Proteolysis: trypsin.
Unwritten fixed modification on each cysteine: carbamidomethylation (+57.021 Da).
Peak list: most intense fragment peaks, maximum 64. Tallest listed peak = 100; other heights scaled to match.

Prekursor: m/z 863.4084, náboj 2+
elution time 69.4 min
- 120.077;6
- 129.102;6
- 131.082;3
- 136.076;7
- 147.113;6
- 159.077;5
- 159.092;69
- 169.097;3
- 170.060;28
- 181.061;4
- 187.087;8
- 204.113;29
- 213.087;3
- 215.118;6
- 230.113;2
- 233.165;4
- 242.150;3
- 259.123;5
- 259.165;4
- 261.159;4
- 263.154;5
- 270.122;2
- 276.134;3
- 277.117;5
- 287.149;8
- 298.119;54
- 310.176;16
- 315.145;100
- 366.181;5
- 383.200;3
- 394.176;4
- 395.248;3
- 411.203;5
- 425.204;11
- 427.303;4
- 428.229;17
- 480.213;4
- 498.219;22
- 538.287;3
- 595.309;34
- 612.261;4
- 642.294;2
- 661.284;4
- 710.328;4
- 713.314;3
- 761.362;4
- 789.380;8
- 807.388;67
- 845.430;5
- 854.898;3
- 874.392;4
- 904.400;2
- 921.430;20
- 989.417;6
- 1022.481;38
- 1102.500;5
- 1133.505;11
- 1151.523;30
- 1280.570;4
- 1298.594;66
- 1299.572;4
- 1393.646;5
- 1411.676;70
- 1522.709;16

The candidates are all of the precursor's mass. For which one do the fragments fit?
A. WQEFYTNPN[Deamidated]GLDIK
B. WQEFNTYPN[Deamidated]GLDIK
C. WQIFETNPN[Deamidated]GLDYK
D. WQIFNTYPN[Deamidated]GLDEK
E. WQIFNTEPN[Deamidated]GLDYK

Candidate C. How many b and y ions does each candidate match? 3 for A, 3 for B, 14 for C, 6 for D and 12 for E.

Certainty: 99%
Identified fragments: y1-H2O = 129.102, Imm-Y = 136.076, y1 = 147.113, Imm-W = 159.092, internal PN[Deamidated] = 213.087, internal IF-CO = 233.165, internal QI = 242.150, internal IF = 261.159, internal FE = 277.117, a2 = 287.149, b2-NH3 = 298.119, y2 = 310.176, b2 = 315.145, b3-NH3 = 411.203, y3 = 425.204, b3 = 428.229, internal PN[Deamidated]GLD = 498.219, y4 = 538.287, y5 = 595.309, internal PN[Deamidated]GLDY = 661.284, y6 = 710.328, y13-H2O^2 = 761.362, y7-H2O = 789.380, y7 = 807.388, prec-NH3^2 = 854.898, y8-NH3 = 904.400, y8 = 921.430, y9 = 1022.481, y10-H2O = 1133.505, y10 = 1151.523, y11-H2O = 1280.570, y11 = 1298.594, y12 = 1411.676, y13-NH3 = 1522.709